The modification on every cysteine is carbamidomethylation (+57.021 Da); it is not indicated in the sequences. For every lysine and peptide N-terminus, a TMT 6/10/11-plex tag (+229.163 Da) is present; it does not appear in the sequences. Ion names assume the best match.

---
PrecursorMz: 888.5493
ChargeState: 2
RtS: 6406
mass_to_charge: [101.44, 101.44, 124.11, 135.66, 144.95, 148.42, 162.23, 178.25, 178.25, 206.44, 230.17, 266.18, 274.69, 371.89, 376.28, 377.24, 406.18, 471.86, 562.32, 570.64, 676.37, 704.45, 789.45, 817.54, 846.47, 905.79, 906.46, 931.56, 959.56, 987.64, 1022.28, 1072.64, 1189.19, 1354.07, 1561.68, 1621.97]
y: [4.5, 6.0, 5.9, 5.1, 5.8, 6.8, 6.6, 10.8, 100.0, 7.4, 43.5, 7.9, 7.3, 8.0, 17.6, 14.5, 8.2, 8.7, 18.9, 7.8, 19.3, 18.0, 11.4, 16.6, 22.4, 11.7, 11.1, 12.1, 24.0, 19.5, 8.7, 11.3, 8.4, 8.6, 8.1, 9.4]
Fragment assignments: 230.17 -> intact tag, 376.28 -> y1, 377.24 -> b1, 562.32 -> b3, 676.37 -> b4, 704.45 -> y4, 789.45 -> b5, 817.54 -> y5, 846.47 -> b6, 931.56 -> a7, 959.56 -> b7, 987.64 -> y7, 1072.64 -> b8
Peptide candidates:
  FGQNLGIISQIK: very high, 99%
Chemical formula: C76[13C]8H140N18[15N]2O21
Mass error: +7.3 ppm
Share of listed intensity explained: 48%
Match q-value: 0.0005

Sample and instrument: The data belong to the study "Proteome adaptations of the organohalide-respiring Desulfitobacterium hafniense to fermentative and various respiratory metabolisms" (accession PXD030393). Taxonomy: Desulfitobacterium hafniense DCB-2. Conditions of this sample: strain: DCB-2; material: cells; extract: OFF-Gel peptide fraction; fraction: 12. Digestion: trypsin. Precursors were fragmented using HCD; instrument: Orbitrap Fusion Lumos.